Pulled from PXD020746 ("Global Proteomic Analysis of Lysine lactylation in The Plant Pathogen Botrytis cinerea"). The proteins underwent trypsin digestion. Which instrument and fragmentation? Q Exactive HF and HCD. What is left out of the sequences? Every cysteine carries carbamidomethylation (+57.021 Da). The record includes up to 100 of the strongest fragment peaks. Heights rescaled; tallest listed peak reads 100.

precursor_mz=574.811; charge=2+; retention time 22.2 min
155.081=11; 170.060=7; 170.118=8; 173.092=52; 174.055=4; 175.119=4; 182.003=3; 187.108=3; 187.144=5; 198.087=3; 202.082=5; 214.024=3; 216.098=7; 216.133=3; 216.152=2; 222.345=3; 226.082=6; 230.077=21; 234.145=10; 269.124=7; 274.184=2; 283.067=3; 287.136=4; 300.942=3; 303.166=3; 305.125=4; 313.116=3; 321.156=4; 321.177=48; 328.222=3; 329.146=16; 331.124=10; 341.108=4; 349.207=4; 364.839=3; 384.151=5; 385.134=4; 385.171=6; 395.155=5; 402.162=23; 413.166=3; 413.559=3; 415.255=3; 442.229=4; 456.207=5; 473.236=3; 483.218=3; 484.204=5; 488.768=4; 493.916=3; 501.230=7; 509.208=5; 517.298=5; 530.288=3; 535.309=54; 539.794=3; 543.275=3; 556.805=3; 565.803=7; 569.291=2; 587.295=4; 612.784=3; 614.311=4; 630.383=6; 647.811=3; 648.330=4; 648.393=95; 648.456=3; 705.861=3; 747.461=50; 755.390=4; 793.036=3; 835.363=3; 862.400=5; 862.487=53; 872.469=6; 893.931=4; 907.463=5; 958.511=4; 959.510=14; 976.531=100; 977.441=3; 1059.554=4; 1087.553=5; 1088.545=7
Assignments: [(234.145, "y2"), (321.177, "y3"), (535.309, "y4"), (648.393, "y5"), (747.461, "y6"), (862.487, "y7"), (976.531, "y8"), (488.768, "y8 2+"), (173.092, "b2"), (287.136, "b3"), (402.162, "b4"), (501.230, "b5"), (614.311, "b6"), (216.133, "y2-H2O"), (303.166, "y3-H2O"), (517.298, "y4-H2O"), (630.383, "y5-H2O"), (958.511, "y8-H2O"), (959.510, "y8-NH3"), (530.288, "y9-H2O 2+"), (155.081, "b2-H2O"), (269.124, "b3-H2O"), (384.151, "b4-H2O"), (385.134, "b4-NH3"), (483.218, "b5-H2O"), (484.204, "b5-NH3"), (473.236, "a5"), (565.803, "prec-H2O 2+"), (198.087, "TN-H2O internal"), (202.082, "ND-CO internal"), (216.098, "TN internal"), (230.077, "ND internal"), (313.116, "TND-H2O internal"), (328.222, "LK[hydroxyisobutyryl] internal"), (329.146, "NDV internal"), (331.124, "TND internal"), (415.255, "LK[hydroxyisobutyryl]S internal"), (442.229, "NDVL internal")]
First choice: ATNDVLK[hydroxyisobutyryl]SSK (90%)
Modifications: hydroxyisobutyrylation on K7 | Chemical formula: C48H85N13O19 | Cleavages seen: 7 of 9 | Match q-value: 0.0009 | Observed mass: 1147.607 Da | Order taken from the database: A1-T2, S9-K10